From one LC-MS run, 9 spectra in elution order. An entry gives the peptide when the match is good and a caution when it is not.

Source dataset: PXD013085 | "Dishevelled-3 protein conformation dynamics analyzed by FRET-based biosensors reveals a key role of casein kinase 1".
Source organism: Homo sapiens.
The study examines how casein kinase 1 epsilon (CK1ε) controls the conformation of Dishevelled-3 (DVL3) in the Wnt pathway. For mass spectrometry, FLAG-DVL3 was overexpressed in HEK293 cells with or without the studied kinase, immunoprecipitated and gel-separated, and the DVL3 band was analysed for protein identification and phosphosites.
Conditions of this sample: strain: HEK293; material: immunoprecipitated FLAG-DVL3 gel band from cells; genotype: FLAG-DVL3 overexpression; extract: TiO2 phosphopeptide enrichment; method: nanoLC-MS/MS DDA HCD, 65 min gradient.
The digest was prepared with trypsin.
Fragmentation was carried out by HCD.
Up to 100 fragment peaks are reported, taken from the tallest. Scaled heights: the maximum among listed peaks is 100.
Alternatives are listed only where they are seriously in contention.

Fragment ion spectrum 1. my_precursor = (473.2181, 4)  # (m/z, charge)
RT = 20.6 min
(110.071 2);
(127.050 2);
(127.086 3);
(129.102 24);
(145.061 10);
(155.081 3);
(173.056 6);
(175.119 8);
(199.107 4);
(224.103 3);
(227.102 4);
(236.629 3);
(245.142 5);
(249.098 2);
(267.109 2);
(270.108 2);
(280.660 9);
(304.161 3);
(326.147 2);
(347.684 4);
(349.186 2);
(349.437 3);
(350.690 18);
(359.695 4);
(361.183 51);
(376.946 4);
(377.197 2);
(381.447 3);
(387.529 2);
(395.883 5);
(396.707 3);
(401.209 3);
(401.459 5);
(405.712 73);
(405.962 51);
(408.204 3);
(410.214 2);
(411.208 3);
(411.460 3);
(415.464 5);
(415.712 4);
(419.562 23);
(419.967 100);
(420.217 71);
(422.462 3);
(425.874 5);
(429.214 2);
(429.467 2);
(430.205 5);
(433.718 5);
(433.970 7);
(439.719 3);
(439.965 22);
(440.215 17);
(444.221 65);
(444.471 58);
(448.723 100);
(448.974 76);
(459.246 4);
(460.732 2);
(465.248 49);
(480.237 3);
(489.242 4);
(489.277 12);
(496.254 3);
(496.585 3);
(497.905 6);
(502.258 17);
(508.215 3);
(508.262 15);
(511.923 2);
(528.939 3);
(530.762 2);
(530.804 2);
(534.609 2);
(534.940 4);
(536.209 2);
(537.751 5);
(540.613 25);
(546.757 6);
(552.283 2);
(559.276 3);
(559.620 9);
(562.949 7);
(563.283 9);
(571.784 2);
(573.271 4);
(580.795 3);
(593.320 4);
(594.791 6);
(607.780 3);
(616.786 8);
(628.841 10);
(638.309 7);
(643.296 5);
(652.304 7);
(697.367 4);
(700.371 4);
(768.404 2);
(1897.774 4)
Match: DGPEHAT(ph)RLN(deam)GTAKGER (90%)
Modified residues: phosphorylation on T7 and deamidation on N10; Theoretical neutral mass: 1888.8429 Da; Backbone bonds with an ion: 10 of 16; From protein: Segment polarity protein dishevelled homolog DVL-3 (DVL3, Q92997)
Peak annotations: immonium H = 110.071, a2 = 145.061, b2 = 173.056, y1 = 175.119, y4-NH3 2+ = 236.629, y4 2+ = 245.142, b3 = 270.108, y5 2+ = 280.660, y2 = 304.161, y7-H2O 2+ = 350.690, y7 2+ = 359.695, y3 = 361.183, y8-H2O 2+ = 408.204, y15 4+ = 430.205, prec-H3PO4 4+ = 448.723, prec-H3PO4 4+ isotope = 448.974, b9-H3PO4 2+ = 480.237, y4 = 489.277, y13 3+ = 497.905, a5 = 508.215, b5 = 536.209, b10-H3PO4 2+ = 537.751, y15 3+ = 573.271, y11-H3PO4 2+ = 593.320, b12-H3PO4 2+ = 616.786, y12-H3PO4 2+ = 628.841, b13-H3PO4 2+ = 652.304, y13-H3PO4 2+ = 697.367, y7-H2O = 700.371

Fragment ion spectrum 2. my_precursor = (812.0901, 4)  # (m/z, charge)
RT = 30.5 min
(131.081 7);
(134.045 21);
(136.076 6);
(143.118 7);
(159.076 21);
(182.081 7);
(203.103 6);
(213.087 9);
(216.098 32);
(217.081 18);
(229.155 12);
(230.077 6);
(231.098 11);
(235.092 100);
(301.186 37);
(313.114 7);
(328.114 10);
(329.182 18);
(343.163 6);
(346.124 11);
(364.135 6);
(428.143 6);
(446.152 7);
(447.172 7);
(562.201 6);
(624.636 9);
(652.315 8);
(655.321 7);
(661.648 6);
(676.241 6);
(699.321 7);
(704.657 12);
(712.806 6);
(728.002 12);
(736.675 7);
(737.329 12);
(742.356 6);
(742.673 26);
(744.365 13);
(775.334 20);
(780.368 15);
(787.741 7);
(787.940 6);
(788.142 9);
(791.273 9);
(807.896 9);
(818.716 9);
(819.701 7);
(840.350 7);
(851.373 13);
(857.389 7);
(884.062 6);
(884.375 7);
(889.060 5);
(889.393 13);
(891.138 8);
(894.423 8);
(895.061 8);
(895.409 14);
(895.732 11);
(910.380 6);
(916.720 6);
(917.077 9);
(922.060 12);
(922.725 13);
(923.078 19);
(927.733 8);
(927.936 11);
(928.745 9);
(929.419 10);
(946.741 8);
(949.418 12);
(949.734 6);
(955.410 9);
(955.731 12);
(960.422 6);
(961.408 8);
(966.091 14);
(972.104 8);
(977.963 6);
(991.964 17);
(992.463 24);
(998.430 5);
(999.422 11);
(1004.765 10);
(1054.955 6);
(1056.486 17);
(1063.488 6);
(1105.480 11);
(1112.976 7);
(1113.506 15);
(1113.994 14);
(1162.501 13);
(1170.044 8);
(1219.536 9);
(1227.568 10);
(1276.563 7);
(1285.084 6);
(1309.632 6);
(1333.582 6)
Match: TGGIGDSRPPSFHPHAGGGS(ph)QENLDNDTETD (99%)
Modified residues: phosphorylation on S20; Theoretical neutral mass: 3244.3331 Da; Backbone bonds with an ion: 14 of 30; From protein: Segment polarity protein dishevelled homolog DVL-3 (DVL3, Q92997)
Peak annotations: a2 = 131.081, y1 = 134.045, b2 = 159.076, TE-CO internal = 203.103, TE-H2O internal = 213.087, b3 = 216.098, y2-H2O = 217.081, DN internal = 230.077, TE internal = 231.098, y2 = 235.092, a4 = 301.186, b4 = 329.182, NLD internal = 343.163, y3-H2O = 346.124, y3 = 364.135, DNDT internal = 446.152, y4-H2O = 447.172, y5-H2O = 562.201, b13 2+ = 655.321, y6-H2O = 676.241, b22 3+ = 737.329, b8 = 744.365, b23 3+ = 775.334, y7-H2O = 791.273, b16 2+ = 807.896, b25 3+ = 851.373, b26 3+ = 889.393, b27 3+ = 927.733, b20-H3PO4 2+ = 927.936, b28 3+ = 961.408, b21-H3PO4 2+ = 991.964, b21-H3PO4 2+ isotope = 992.463, b22-H3PO4 2+ = 1056.486, b22 2+ = 1105.480, b23-H3PO4 2+ = 1113.506, b23 2+ = 1162.501, b24-H3PO4 2+ = 1170.044, b25-H3PO4 2+ = 1227.568, b25 2+ = 1276.563, b13 = 1309.632, b26 2+ = 1333.582

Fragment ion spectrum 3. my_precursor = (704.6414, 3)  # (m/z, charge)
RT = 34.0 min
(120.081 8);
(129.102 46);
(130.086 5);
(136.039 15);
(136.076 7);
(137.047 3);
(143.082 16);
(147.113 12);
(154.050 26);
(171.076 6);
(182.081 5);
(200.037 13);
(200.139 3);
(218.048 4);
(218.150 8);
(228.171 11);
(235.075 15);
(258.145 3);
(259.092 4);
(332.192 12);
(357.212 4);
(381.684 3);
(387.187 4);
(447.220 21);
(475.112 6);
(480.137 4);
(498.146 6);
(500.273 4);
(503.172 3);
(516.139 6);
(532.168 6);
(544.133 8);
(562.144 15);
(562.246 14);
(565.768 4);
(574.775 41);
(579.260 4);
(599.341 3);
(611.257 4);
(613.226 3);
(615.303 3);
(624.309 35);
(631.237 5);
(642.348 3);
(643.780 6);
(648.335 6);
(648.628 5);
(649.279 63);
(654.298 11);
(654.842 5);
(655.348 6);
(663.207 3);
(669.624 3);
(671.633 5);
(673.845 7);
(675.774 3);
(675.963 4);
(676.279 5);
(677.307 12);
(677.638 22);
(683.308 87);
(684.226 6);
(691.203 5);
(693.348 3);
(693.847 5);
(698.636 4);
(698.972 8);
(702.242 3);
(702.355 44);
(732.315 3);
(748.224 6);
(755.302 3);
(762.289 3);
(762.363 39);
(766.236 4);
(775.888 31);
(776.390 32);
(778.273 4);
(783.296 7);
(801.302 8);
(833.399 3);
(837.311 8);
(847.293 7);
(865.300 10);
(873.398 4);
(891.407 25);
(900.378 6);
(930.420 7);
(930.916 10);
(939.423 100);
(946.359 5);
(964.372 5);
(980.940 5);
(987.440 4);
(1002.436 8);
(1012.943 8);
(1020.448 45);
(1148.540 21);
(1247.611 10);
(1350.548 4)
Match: SM(ox)D(-h2o)DDFGVVKEEISDDNAK (40%) / SM(ox)DD(-h2o)DFGVVKEEISDDNAK (40%) / SM(ox)DDD(-h2o)FGVVKEEISDDNAK (10%)
Positional isomers that this scan does not fully resolve.
From protein: Segment polarity protein dishevelled homolog DVL-3 (DVL3, Q92997)
Peak annotations, taking the likeliest candidate: immonium F = 120.081, y1-H2O = 129.102, y1-NH3 = 130.086, y1 = 147.113, b2-CH4SO = 171.076, y2-H2O = 200.139, y2 = 218.150, VK internal = 228.171, b2 = 235.075, KE internal = 258.145, EE internal = 259.092, y3 = 332.192, VKE internal = 357.212, y7 2+ = 381.684, KEE internal = 387.187, y4 = 447.220, M(ox)D(-h2o)DD internal = 475.112, b5-CH4SO = 498.146, KEEI internal = 500.273, b5-H2O = 544.133, b5 = 562.144, y5 = 562.246, y10-H2O 2+ = 565.768, y10 2+ = 574.775, b11 2+ = 611.257, y11-H2O 2+ = 615.303, y11 2+ = 624.309, y6 = 649.279, y12 2+ = 673.845, b12 2+ = 675.774, b12 2+ isotope = 676.279, prec-CH4SO 3+ = 683.308, b6-H2O = 691.203, y13-H2O 2+ = 693.348, y13-NH3 2+ = 693.847, prec-H2O 3+ = 698.636, prec-NH3 3+ = 698.972, b7-CH4SO = 702.242, y13 2+ = 702.355, b13 2+ = 732.315, b7-H2O = 748.224, y7 = 762.363, b7 = 766.236, y14 2+ = 775.888, y14 2+ isotope = 776.390, b8-CH4SO = 801.302, y15 2+ = 833.399, a8 = 837.311, b8-H2O = 847.293, b8 = 865.300, y8-H2O = 873.398, y8 = 891.407, b9-CH4SO = 900.378, y17-H2O 2+ = 930.420, y17-NH3 2+ = 930.916, y17 2+ = 939.423, b9-H2O = 946.359, b9 = 964.372, y18-CH4SO 2+ = 980.940, y9-H2O = 1002.436, y18 2+ = 1012.943, y9 = 1020.448, y10 = 1148.540, y11 = 1247.611, b12 = 1350.548

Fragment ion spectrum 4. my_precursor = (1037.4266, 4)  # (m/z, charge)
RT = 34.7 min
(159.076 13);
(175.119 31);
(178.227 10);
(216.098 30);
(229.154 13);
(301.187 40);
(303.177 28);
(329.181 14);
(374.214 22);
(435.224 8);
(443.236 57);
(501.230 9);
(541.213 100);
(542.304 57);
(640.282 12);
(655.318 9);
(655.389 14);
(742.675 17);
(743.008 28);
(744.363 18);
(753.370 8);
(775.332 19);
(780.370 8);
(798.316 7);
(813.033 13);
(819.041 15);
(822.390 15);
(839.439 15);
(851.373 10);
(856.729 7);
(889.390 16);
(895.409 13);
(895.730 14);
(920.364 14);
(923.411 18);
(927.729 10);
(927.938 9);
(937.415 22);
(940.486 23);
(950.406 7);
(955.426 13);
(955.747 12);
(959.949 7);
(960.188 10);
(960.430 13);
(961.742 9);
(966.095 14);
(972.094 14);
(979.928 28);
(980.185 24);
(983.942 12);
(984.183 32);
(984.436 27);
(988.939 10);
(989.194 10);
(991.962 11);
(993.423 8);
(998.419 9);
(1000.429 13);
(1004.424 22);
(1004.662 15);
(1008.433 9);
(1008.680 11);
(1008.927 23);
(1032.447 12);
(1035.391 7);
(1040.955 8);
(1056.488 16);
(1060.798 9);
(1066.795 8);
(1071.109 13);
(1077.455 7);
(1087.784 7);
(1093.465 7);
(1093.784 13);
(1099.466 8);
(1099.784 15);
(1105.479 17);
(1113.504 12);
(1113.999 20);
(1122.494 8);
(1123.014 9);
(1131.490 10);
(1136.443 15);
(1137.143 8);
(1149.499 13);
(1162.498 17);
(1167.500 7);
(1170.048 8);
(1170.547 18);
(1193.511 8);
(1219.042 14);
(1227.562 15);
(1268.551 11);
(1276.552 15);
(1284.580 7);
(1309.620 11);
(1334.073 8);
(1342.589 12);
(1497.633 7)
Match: TGGIGDSRPPSFHPHAGGGS(ph)QENLDNDTETDS(ph)LVS(ph)AQR (70%) / another sequence or form (30%)
Peak annotations: b2 = 159.076, y1 = 175.119, b3 = 216.098, a4 = 301.187, y2 = 303.177, b4 = 329.181, y3 = 374.214, y4-H3PO4 = 443.236, b6 = 501.230, y4 = 541.213, y5-H3PO4 = 542.304, y5 = 640.282, b13 2+ = 655.318, y6-H3PO4 = 655.389, b8 = 744.363, y6 = 753.370, b23 3+ = 775.332, b24 3+ = 813.033, y7-H3PO4 = 822.390, b25 3+ = 851.373, b26 3+ = 889.390, y7 = 920.364, b27 3+ = 927.729, b20-H3PO4 2+ = 927.938, y8-H3PO4 = 937.415, b21-H3PO4 2+ = 991.962, b29 3+ = 1004.424, b21-NH3 2+ = 1032.447, y8 = 1035.391, b21 2+ = 1040.955, b22-H3PO4 2+ = 1056.488, b22 2+ = 1105.479, b23-H3PO4 2+ = 1113.504, b23-H3PO4 2+ isotope = 1113.999, y9 = 1136.443, b23 2+ = 1162.498, y10-H3PO4 = 1167.500, b24-H3PO4 2+ = 1170.048, b24-H3PO4 2+ isotope = 1170.547, b24 2+ = 1219.042, b25-H3PO4 2+ = 1227.562, y11-H3PO4 = 1268.551, b25 2+ = 1276.552, b26-H3PO4 2+ = 1284.580, b13 = 1309.620, y13-H3PO4 = 1497.633

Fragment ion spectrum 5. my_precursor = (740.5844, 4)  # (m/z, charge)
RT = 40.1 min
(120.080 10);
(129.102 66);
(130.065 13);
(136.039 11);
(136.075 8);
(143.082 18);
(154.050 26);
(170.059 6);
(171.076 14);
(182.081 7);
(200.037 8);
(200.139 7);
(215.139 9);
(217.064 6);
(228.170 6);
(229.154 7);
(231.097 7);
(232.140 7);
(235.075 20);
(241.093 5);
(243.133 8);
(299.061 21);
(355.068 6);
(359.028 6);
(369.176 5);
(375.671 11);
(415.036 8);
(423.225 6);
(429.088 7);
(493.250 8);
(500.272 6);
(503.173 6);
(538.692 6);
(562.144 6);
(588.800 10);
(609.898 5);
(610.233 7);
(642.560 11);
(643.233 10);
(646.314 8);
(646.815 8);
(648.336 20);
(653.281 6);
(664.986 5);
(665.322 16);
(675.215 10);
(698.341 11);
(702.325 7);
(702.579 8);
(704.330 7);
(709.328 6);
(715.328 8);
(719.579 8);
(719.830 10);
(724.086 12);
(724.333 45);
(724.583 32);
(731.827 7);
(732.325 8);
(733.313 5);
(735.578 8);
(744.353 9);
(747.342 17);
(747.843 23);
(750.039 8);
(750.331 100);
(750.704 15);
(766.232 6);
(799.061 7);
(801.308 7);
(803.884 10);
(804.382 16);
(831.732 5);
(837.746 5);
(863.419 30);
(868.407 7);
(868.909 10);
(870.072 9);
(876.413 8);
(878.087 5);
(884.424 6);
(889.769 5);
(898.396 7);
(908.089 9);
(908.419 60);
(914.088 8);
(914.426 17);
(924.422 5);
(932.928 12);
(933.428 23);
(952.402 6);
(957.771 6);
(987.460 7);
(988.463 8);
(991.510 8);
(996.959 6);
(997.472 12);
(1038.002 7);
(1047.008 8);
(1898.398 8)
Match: SMDDDFGVVKEEISDDN(deam)AKLPC(cam)FNGR (75%) / another sequence or form (25%)
Peak annotations: immonium F = 120.080, y2 = 232.140, y6 2+ = 375.671, y4 = 493.250, KEEI internal = 500.272, y11 2+ = 646.815, y5 = 653.281, y17 3+ = 665.322, y18 3+ = 698.341, y12 2+ = 704.330, b13-H2O 2+ = 724.333, y6-NH3 = 733.313, y13 2+ = 747.843, y6 = 750.331, y14 2+ = 804.382, y22 3+ = 837.746, y7 = 863.419, y15 2+ = 868.909, y24 3+ = 914.426, y16-H2O 2+ = 924.422, y16 2+ = 933.428, y17-H2O 2+ = 988.463, y8 = 991.510, y17 2+ = 997.472, y18-H2O 2+ = 1038.002, y18 2+ = 1047.008

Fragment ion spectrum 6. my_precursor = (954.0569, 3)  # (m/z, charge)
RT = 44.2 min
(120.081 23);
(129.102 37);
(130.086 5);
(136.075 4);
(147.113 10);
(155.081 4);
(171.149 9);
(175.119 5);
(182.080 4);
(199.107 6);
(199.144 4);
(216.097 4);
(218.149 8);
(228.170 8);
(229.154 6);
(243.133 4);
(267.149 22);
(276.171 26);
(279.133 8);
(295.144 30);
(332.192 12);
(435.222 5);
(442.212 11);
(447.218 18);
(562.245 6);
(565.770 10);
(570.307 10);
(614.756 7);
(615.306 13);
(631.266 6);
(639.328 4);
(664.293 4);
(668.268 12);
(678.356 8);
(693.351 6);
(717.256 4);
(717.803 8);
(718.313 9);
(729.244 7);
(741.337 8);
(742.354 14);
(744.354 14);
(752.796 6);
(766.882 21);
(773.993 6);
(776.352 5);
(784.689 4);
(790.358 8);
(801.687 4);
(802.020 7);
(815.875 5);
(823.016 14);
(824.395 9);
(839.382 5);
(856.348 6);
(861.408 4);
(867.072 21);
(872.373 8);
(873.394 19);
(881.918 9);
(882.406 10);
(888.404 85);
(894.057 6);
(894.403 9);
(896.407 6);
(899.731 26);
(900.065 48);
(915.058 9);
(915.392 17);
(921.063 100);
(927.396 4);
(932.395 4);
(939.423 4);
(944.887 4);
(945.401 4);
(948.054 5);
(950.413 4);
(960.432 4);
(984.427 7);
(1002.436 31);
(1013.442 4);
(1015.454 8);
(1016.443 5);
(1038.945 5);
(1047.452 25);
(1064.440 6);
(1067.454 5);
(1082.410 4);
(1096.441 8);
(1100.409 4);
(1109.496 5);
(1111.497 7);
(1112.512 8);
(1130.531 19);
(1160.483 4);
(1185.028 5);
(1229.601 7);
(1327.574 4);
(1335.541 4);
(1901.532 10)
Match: FFFKS(ph)M(ox)DDDFGVVKEEIS(ph)DDNAK isolated at M+1 (99%)
Modified residues: phosphorylation on S5, oxidation on M6 and phosphorylation on S18; Theoretical neutral mass: 2858.1435 Da; Backbone bonds with an ion: 15 of 22; From protein: Segment polarity protein dishevelled homolog DVL-3 (DVL3, Q92997)
Peak annotations: immonium F = 120.081, y1-H2O = 129.102, y1-NH3 = 130.086, y1 = 147.113, VV-CO internal = 171.149, VV internal = 199.144, y2 = 218.149, VK internal = 228.170, EI internal = 243.133, a2 = 267.149, FK internal = 276.171, b2 = 295.144, y3 = 332.192, b3 = 442.212, y4 = 447.218, y5 = 562.245, y10-H3PO4 2+ = 565.770, b4 = 570.307, y10 2+ = 614.756, y11-H3PO4 2+ = 615.306, y6-H3PO4 = 631.266, b5-H3PO4 = 639.328, y11 2+ = 664.293, b11-H3PO4 2+ = 668.268, y13-H3PO4 2+ = 693.351, b11 2+ = 717.256, b12-H3PO4 2+ = 717.803, y6 = 729.244, y7-H3PO4 = 744.354, y14-H3PO4 2+ = 766.882, y14 2+ = 815.875, y15-H3PO4 2+ = 824.395, y16-H3PO4 2+ = 881.918, prec-H3PO4 3+ = 921.063, y17-H3PO4 2+ = 939.423, b15 2+ = 944.887, prec-NH3 3+ = 948.054, b16-H3PO4 2+ = 960.432, y9-H3PO4 = 1002.436, y9-H2O = 1082.410, y19-H3PO4 2+ = 1096.441, y9 = 1100.409, y10-H3PO4 = 1130.531, y20-H3PO4 2+ = 1160.483, y11-H3PO4 = 1229.601, y11 = 1327.574, b11-H3PO4 = 1335.541

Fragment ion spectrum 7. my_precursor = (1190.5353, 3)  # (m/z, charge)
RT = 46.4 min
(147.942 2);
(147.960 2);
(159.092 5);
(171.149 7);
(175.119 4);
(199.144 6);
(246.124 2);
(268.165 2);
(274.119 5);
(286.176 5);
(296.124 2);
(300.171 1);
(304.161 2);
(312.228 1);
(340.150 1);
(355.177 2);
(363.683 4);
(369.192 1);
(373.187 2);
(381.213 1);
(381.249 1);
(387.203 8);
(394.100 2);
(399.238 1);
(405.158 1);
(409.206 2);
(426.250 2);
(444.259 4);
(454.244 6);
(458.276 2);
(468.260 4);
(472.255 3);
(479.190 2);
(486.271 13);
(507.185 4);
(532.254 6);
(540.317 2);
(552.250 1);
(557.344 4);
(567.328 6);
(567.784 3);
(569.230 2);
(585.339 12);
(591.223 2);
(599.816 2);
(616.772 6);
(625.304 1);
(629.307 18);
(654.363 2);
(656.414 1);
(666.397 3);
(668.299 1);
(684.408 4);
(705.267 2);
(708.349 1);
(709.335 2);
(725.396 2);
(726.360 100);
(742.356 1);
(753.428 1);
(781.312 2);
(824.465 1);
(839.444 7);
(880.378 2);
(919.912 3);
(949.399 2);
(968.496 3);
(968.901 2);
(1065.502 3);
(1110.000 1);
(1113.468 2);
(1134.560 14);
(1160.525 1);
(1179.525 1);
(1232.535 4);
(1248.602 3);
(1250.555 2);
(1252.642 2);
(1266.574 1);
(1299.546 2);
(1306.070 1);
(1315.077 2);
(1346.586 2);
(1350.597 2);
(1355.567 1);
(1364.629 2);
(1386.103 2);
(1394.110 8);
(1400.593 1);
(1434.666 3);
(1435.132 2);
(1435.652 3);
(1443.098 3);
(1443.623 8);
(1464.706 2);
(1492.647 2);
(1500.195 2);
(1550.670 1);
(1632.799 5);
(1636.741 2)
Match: VVSWLVSAEGSHPDPAPFC(cam)ADNPS(ph)ELPPPMER isolated at M+1 (99%)
Modified residues: carbamidomethylation on C19 and phosphorylation on S24; Theoretical neutral mass: 3567.5840 Da; Backbone bonds with an ion: 17 of 31; From protein: Segment polarity protein dishevelled homolog DVL-3 (DVL3, Q92997)
Peak annotations: immonium W = 159.092, a2 = 171.149, y1 = 175.119, b2 = 199.144, SW-CO internal = 246.124, b3-H2O = 268.165, SW internal = 274.119, b3 = 286.176, WL internal = 300.171, y2 = 304.161, VSW-H2O internal = 355.177, y6 2+ = 363.683, SWL-H2O internal = 369.192, VSW internal = 373.187, SWL internal = 387.203, PS(ph)E internal = 394.100, WLV internal = 399.238, PFC(cam) internal = 405.158, a4 = 444.259, b4-H2O = 454.244, b4 = 472.255, VSWL internal = 486.271, PS(ph)EL internal = 507.185, y4 = 532.254, PPPME internal = 552.250, a5 = 557.344, b5-H2O = 567.328, y10-H3PO4 2+ = 567.784, b5 = 585.339, PFC(cam)AD internal = 591.223, y10 2+ = 616.772, y5 = 629.307, a6 = 656.414, b6-H2O = 666.397, b6 = 684.408, PFC(cam)ADN internal = 705.267, y6-H2O = 708.349, y6-NH3 = 709.335, y6 = 726.360, b7-H2O = 753.428, b8-H2O = 824.465, y7 = 839.444, y16-H3PO4 2+ = 919.912, y16 2+ = 968.901, y20-H3PO4 2+ = 1110.000, y10-H3PO4 = 1134.560, b22-NH3 2+ = 1160.525, y10 = 1232.535, y11-H3PO4 = 1248.602, y23-H3PO4 2+ = 1250.555, b12 = 1252.642, y23 2+ = 1299.546, y24-H3PO4 2+ = 1315.077, y11 = 1346.586, y25-H3PO4 2+ = 1350.597, y26-H3PO4 2+ = 1394.110, y13-H3PO4 = 1434.666, y26 2+ = 1443.098, b14 = 1464.706, y28-H3PO4 2+ = 1500.195, b16 = 1632.799, y30-H3PO4 2+ = 1636.741

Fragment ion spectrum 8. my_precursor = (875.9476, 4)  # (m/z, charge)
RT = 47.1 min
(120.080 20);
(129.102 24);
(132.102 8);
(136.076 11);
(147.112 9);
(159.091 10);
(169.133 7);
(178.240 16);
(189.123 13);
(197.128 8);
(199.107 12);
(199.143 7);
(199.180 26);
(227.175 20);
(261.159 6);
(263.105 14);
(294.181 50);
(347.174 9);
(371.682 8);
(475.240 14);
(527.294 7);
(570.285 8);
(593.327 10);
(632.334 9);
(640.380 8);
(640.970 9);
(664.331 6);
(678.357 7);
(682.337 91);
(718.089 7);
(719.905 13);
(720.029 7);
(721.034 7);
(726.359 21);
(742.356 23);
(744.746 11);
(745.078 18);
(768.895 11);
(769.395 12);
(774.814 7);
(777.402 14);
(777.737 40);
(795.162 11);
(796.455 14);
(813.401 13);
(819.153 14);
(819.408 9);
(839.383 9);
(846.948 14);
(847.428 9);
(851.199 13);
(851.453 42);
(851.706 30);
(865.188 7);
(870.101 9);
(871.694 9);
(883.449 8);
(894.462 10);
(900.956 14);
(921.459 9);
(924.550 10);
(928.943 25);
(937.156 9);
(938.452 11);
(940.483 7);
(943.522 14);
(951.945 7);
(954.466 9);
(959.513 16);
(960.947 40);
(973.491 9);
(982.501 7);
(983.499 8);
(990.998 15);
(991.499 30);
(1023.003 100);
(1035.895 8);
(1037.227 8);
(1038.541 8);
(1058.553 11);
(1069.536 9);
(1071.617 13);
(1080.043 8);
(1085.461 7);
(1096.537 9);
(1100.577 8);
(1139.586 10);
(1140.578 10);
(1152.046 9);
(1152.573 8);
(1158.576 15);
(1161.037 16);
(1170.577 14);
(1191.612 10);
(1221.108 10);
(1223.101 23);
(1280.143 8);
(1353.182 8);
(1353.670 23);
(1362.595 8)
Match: IIYHLDGQETPY(ph)LVKLPLPAERVT(ph)LADFK isolated at M+1 (80%) / IIYHLDGQET(ph)PYLVKLPLPAERVT(ph)LADFK isolated at M+1 (10%)
Positional isomers that this scan does not fully resolve.
From protein: Segment polarity protein dishevelled homolog DVL-3 (DVL3, Q92997)
Peak annotations, taking the likeliest candidate: immonium F = 120.080, y1-H2O = 129.102, immonium Y = 136.076, y1 = 147.112, a2 = 199.180, b2 = 227.175, y2 = 294.181, b4 = 527.294, y5 = 593.327, b5 = 640.380, y13-H3PO4 2+ = 719.905, y13 2+ = 768.895, y13 2+ isotope = 769.395, y19 3+ = 777.402, y19 3+ isotope = 777.737, y27 4+ = 819.153, y27 4+ isotope = 819.408, y28 4+ = 847.428, prec-H3PO4 4+ = 851.199, prec-H3PO4 4+ isotope = 851.453, prec-H3PO4 4+ 2nd isotope = 851.706, b8 = 940.483, b16-H2O 2+ = 973.491, b16 2+ = 982.501, b9 = 1069.536, b10-H2O = 1152.573, b10 = 1170.577

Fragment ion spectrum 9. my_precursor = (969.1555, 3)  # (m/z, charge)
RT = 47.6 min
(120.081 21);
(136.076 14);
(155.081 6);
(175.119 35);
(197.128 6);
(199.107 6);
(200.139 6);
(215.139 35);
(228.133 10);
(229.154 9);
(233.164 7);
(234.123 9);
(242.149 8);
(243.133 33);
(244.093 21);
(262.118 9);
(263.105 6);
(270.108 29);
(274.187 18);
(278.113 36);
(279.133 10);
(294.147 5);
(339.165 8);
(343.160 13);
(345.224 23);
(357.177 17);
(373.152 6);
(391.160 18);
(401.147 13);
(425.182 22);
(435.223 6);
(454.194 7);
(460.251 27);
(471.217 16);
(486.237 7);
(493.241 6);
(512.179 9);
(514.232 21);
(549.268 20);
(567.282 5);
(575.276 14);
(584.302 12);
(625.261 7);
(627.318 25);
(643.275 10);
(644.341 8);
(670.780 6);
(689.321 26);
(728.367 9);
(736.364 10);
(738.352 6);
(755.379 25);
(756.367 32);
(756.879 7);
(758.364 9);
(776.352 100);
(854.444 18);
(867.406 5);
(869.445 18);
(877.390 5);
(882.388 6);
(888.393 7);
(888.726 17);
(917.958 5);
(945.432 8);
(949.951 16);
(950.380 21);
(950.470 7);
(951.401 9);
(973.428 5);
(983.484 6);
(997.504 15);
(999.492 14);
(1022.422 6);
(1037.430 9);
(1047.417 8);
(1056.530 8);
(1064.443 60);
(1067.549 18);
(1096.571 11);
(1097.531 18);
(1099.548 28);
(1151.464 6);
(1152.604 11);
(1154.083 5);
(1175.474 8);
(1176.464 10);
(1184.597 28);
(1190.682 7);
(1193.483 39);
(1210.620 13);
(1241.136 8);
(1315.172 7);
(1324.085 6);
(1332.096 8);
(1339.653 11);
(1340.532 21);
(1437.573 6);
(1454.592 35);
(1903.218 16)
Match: YNFLGISIVGQSN(deam)ERGDGGIYIGSIM(ox)K (60%) / YNFLGISIVGQ(deam)SNERGDGGIYIGSIM(ox)K (20%) / another sequence or form (20%)
Positional isomers that this scan does not fully resolve.
Peak annotations, taking the likeliest candidate: immonium F = 120.081, immonium Y = 136.076, b2 = 278.113, y2 = 294.147, b3 = 425.182, y14 2+ = 756.367, y18-CH4SO 2+ = 917.958, y18 2+ = 949.951, b19 2+ = 983.484, y19 2+ = 999.492, y21-CH4SO 2+ = 1067.549, y21 2+ = 1099.548, y23-CH4SO 2+ = 1152.604, y23 2+ = 1184.597, y24 2+ = 1241.136